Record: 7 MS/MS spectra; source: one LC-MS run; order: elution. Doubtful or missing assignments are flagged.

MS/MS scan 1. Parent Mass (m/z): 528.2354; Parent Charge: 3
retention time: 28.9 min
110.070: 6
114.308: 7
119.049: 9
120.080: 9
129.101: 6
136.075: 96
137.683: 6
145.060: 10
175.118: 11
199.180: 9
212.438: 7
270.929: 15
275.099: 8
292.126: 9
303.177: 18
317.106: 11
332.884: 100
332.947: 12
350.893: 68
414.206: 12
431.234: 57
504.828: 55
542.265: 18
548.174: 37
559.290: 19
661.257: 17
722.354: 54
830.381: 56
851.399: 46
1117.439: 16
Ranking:
1. SGD(cam)AC(cam)IAEYQQAGR (prob. 0.45)
2. (cam)-SGDAC(cam)IAEYQQAGR (prob. 0.25)
3. another sequence or form (prob. 0.30)
Same sequence; the site is what is uncertain.
Peak labels, taking the likeliest candidate: 175.118 = y1+, 303.177 = y3+, 431.234 = y4+, 559.290 = y5+, 722.354 = y6+, 851.399 = y7+, 145.060 = b2+, 317.106 = b3+, 548.174 = b5+, 661.257 = b6+, 414.206 = y4-NH3+, 542.265 = y5-NH3+, 292.126 = int YQ, 136.075 = Y immonium

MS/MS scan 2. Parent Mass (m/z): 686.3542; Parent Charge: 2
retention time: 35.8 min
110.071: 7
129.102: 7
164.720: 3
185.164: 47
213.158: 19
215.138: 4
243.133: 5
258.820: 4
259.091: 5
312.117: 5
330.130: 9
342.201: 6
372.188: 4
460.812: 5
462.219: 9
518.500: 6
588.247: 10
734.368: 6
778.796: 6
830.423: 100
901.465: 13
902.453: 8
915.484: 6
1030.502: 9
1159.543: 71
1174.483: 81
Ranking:
1. VIEEAPSALEE(cam)K (prob. 0.20)
2. VIEEAPSALE(cam)EK (prob. 0.20)
3. another sequence or form (prob. 0.60)
Same sequence; the site is what is uncertain.
Peak labels, taking the likeliest candidate: 462.219 = y3+, 830.423 = y7+, 901.465 = y8+, 1030.502 = y9+, 1159.543 = y10+, 213.158 = b2+, 342.201 = b3+, 129.102 = y1-H2O+, 185.164 = a2+, 215.138 = int IE-CO, 243.133 = int IE, 259.091 = int EE, 312.117 = int EEA-H2O, 330.130 = int EEA

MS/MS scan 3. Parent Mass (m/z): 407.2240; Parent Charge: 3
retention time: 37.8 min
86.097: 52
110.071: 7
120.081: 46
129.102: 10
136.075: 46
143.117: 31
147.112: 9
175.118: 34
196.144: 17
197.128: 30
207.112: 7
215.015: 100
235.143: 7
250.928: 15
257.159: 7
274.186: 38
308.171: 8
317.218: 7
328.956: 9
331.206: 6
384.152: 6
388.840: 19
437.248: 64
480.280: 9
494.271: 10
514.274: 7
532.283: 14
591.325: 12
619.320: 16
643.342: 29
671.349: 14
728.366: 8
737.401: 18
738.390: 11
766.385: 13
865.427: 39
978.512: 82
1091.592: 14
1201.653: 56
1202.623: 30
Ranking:
1. QLLH(cam)SFYVR (prob. 0.75)
2. another sequence or form (prob. 0.25)
Peak labels: 175.118 = y1+, 274.186 = y2+, 437.248 = y3+, 671.349 = y5+, 865.427 = y6+, 978.512 = y7+, 1091.592 = y8+, 257.159 = y2-NH3+, 532.283 = b4-NH3+, 619.320 = b5-NH3+, 766.385 = b6-NH3+, 514.274 = b8-H2O++, 308.171 = int LH(cam), 86.097 = L/I immonium, 110.071 = H immonium, 120.081 = F immonium, 136.075 = Y immonium

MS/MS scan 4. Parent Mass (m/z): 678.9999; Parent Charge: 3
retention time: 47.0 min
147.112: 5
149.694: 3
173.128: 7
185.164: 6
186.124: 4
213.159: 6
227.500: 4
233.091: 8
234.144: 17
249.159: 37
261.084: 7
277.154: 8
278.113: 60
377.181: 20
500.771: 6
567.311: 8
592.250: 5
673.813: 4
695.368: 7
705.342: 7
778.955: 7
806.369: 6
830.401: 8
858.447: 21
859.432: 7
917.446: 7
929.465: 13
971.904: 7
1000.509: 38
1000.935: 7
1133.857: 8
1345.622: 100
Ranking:
1. YIAAN(deam)GSQTQAAYQYTGVK (prob. 0.80)
2. another sequence or form (prob. 0.20)
Peak labels: 147.112 = y1+, 567.311 = y5+, 695.368 = y6+, 929.465 = y8+, 1000.509 = y9+, 277.154 = b2+, 806.369 = b8+, 249.159 = a2+

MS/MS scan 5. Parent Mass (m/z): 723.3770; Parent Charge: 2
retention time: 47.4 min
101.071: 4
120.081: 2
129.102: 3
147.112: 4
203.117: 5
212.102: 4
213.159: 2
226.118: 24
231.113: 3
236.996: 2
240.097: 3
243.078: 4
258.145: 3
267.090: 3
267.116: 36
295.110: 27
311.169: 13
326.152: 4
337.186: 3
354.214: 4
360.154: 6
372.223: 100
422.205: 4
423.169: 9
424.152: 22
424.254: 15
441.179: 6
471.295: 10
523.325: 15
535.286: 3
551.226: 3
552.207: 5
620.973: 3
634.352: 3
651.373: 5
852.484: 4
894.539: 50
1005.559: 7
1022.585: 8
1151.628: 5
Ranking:
1. M(ox)FQ(deam)QPNVLVPQK (prob. 0.98)
Elemental formula: C65H104N16O19S
Source protein: PiggyBac transposable element-derived protein domain-containing protein (GSPATT00012475001, A0D1N4)
Peak labels: 147.112 = y1+, 372.223 = y3+, 471.295 = y4+, 894.539 = y8+, 1022.585 = y9+, 1151.628 = y10+, 295.110 = b2+, 424.152 = b3+, 552.207 = b4+, 129.102 = y1-H2O+, 258.145 = y2-NH3+, 354.214 = y3-H2O+, 1005.559 = y9-NH3+, 231.113 = b2-CH4SO+, 360.154 = b3-CH4SO+, 267.116 = a2+, 212.102 = int PN, 213.159 = int VL, 226.118 = int QP, 311.169 = int PNV, 424.254 = int PNVL, 523.325 = int PNVLV, 101.071 = Q immonium, 120.081 = F immonium

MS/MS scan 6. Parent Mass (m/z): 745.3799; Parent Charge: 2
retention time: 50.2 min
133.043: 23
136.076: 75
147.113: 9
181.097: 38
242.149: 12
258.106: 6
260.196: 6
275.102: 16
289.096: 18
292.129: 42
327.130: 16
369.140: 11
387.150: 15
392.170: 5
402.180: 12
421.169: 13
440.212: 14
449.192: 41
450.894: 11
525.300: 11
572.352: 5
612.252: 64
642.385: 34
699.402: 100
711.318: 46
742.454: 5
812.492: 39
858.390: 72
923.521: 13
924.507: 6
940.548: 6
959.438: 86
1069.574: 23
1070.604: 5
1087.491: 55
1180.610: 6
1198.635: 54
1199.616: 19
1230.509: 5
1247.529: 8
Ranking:
1. YQEEQIGPD(cam)ILK (prob. 0.70)
2. another sequence or form (prob. 0.30)
Peak labels: 147.113 = y1+, 260.196 = y2+, 642.385 = y5+, 699.402 = y6+, 812.492 = y7+, 940.548 = y8+, 1069.574 = y9+, 1198.635 = y10+, 292.129 = b2+, 421.169 = b3+, 923.521 = y8-NH3+, 1180.610 = y10-H2O+, 275.102 = b2-NH3+, 242.149 = int QI, 258.106 = int QE, 327.130 = int GPD(cam), 369.140 = int QEE-H2O, 387.150 = int QEE, 440.212 = int IGPD(cam), 136.076 = Y immonium

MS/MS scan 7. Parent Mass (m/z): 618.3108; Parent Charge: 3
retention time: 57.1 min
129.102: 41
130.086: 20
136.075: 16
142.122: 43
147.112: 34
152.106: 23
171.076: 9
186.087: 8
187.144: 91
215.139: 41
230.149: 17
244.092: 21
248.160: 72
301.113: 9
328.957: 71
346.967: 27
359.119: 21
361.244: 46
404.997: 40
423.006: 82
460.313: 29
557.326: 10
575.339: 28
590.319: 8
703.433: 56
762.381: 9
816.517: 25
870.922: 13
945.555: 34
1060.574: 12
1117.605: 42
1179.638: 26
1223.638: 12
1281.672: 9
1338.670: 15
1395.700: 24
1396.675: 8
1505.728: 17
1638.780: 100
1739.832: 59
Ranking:
1. LTDQDYD(cam)EIKDVLTK (prob. 0.50)
2. LTDQD(cam)YDEIKDVLTK (prob. 0.15)
3. another sequence or form (prob. 0.35)
Same sequence; the site is what is uncertain.
Peak labels, taking the likeliest candidate: 147.112 = y1+, 248.160 = y2+, 361.244 = y3+, 460.313 = y4+, 575.339 = y5+, 703.433 = y6+, 816.517 = y7+, 945.555 = y8+, 1117.605 = y9+, 1395.700 = y11+, 762.381 = y12++, 1638.780 = y13+, 1739.832 = y14+, 215.139 = b2+, 129.102 = y1-H2O+, 130.086 = y1-NH3+, 230.149 = y2-H2O+, 557.326 = y5-H2O+, 187.144 = a2+, 244.092 = int DQ, 359.119 = int DQD, 136.075 = Y immonium

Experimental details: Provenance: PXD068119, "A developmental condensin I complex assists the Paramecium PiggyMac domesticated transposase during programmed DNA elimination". The sample material stems from Paramecium tetraurelia. Proteins were cut into peptides with trypsin. Spectra were acquired on timsTOF Pro 2.